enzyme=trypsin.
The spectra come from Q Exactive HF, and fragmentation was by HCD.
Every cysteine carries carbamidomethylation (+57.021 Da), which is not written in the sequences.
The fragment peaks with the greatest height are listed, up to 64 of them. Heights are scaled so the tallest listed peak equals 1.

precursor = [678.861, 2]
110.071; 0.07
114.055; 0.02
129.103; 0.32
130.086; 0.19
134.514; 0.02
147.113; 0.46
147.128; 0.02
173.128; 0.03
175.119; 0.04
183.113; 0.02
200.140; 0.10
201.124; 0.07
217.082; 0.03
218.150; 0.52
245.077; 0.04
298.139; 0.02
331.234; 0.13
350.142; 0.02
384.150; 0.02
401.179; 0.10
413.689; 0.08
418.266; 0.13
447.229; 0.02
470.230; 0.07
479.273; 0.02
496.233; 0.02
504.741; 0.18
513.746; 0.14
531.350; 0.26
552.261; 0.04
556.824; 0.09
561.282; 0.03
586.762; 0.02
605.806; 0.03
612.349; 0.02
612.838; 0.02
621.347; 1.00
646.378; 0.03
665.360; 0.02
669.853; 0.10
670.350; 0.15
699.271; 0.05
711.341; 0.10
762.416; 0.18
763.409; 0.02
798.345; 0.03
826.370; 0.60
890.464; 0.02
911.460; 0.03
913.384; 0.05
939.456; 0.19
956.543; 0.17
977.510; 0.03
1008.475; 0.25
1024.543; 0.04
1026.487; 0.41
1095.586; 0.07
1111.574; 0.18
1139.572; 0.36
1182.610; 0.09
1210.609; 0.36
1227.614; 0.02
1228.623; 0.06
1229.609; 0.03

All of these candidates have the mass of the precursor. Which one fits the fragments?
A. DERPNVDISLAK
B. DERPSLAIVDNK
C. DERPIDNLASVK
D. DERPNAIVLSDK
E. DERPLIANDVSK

Best fit: A
A count of matched b and y ions gives 21 for A, 8 for B, 8 for C, 9 for D and 8 for E.

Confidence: 99%
Explained peaks: 621.35 y11++ | 826.37 b7 | 218.15 y2 | 147.11 y1 | 1026.49 b9 | 1210.61 b11 | 1139.57 b10 | 129.10 y1-H2O | 531.35 y5 | 1008.48 b9-H2O | 939.46 b8 | 130.09 y1-NH3 | 504.74 b9-H2O++ | 1111.57 a10 | 956.54 y9 | 670.35 precursor-NH3++ | 513.75 b9++ | 418.27 y4 | 331.23 y3 | 669.85 precursor-H2O++ | 711.34 b6 | 401.18 b3 | 200.14 y2-H2O | 556.82 y10++ | 1182.61 a11 | 413.69 b7++ | 470.23 b8++ | 201.12 y2-NH3 | 245.08 b2 | 605.81 b11++ | 646.38 y6 | 217.08 a2 | 911.46 a8 | 561.28 b10-H2O++ | 612.84 y11-NH3++ | 384.15 b3-NH3